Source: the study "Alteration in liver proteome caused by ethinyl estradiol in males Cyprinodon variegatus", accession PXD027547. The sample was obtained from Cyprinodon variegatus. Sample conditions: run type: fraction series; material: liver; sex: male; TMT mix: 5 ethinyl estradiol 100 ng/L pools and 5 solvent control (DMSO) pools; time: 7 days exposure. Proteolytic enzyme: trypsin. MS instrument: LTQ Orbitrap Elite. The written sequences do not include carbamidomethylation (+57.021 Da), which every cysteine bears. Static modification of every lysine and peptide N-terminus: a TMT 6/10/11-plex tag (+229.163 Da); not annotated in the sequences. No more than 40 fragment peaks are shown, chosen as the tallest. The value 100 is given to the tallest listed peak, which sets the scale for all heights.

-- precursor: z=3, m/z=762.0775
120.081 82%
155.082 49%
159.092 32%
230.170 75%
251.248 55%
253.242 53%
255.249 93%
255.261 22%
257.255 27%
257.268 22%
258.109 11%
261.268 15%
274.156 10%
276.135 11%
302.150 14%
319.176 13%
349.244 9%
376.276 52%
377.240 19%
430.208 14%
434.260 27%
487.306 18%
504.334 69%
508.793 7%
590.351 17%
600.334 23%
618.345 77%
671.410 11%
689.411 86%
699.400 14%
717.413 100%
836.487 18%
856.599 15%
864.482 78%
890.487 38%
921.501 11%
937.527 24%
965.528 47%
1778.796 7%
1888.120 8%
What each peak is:
717.413  b5
120.081  immonium F
864.482  b6
618.345  b4
230.170  cleaved tag
504.334  y2
376.276  y1
155.082  GP internal
965.528  b7
890.487  y5
159.092  immonium W
434.260  b2
600.334  b4-H2O
377.240  b1
487.306  y2-NH3
836.487  a6
590.351  a4
302.150  PGF internal
699.400  b5-H2O
430.208  PGFQ internal
258.109  QE internal
276.135  FQ internal
349.244  a1
Sequences that fit:
- FGPSVFTPGFQEAWQK, probability 99%
Monoisotopic mass: 2283.2094 Da
Matched intensity: 65%
Species: Cyprinodon variegatus
Observed mass: 2283.211 Da